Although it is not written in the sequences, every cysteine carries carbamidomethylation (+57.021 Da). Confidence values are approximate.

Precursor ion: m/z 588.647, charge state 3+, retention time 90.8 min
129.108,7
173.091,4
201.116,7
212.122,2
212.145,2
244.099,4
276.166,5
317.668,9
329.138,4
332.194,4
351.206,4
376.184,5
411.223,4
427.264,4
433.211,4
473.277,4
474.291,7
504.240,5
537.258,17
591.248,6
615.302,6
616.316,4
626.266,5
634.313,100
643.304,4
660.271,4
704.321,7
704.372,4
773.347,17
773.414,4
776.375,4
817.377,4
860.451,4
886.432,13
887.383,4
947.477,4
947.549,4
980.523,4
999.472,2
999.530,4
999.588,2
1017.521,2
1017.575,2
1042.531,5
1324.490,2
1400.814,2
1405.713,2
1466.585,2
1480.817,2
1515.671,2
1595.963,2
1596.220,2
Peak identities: y2 = 276.166; y5 = 537.258; y6 = 634.313; b6 = 704.321; b9 = 1017.521; y14-H2O^2 = 773.414; b8-H2O = 886.432; a2 = 173.091; int DFL = 376.184; int QDFL = 504.240
Candidates:
1. AEQDFLLSLLPSSSTR (90%)
Chemical formula: C77H126N20O27 | Monoisotopic mass: 1762.9101 Da | Intensity explained: 49% | Bond coverage: 5 of 15 | Observed mass: 1762.919 Da | Stretches of unproven order: A1-L6, L7-L9, T15-R16

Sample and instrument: Species of origin: Cyprinus carpio. Sample details: material: skin mucus; treatment: Ichthyophthirius multifiliis exposure by cohabitation; time: 1 day post-exposure; group: exposed 1 day. The digestion used trypsin. Instrument used: TripleTOF 5600.